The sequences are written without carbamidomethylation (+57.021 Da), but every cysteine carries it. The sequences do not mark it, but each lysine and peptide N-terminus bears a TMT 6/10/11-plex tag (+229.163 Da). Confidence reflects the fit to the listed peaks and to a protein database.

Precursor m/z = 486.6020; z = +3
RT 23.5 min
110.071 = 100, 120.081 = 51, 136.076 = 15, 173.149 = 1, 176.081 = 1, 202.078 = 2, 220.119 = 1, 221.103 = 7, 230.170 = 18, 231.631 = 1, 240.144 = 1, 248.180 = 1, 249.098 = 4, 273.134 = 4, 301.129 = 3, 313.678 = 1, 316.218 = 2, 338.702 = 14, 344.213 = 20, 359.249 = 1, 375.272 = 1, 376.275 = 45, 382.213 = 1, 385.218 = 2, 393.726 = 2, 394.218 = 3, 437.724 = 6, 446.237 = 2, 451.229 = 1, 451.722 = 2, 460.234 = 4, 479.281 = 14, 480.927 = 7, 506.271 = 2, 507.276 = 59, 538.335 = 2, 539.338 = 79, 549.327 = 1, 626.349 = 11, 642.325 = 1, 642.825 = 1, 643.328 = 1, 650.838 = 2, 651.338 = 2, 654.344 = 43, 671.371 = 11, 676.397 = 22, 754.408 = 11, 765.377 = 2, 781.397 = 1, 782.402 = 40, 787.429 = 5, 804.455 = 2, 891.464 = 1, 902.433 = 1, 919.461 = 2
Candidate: NYFQHYK
Chance of being right: 99%
Modified residues: only the fixed ones | Theoretical neutral mass: 1456.7869 Da | Intensity explained: 90% | Bonds covered: 6 of 6 | Protein: VWA domain-containing protein (EU348_11680, A0A411DND8) | Measured neutral mass: 1456.784 Da | Stretches of unproven order: none
Peak labels:
ion	m/z
Imm-H	110.071
Imm-F	120.081
Imm-Y	136.076
tag ion	230.170
int(HY-CO)	273.134
int(HY)	301.129
a1	316.218
y3^2	338.702
b1	344.213
y1-NH3	359.249
y1	376.275
y4-NH3^2	394.218
b5-H2O^2	451.229
b5-NH3^2	451.722
b5^2	460.234
a2	479.281
prec-NH3^3	480.927
b2	507.276
y2	539.338
a3	626.349
b3	654.344
y3	676.397
a4	754.408
b4-NH3	765.377
b4	782.402
y4-NH3	787.429
y4	804.455
a5	891.464
b5-NH3	902.433
b5	919.461

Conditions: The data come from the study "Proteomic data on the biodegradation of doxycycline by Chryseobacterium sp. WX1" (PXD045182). In terms of species, the sample is from Chryseobacterium sp. P567. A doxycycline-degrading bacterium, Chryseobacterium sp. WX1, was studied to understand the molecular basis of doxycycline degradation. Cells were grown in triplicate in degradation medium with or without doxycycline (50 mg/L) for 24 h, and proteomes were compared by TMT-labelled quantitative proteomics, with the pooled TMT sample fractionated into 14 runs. Experimental condition: strain: WX1; material: cells; time: 24 h; medium: doxycycline degradation medium. The proteins underwent trypsin digestion. The instrument in this experiment was Orbitrap Exploris 480; ions were fragmented by HCD.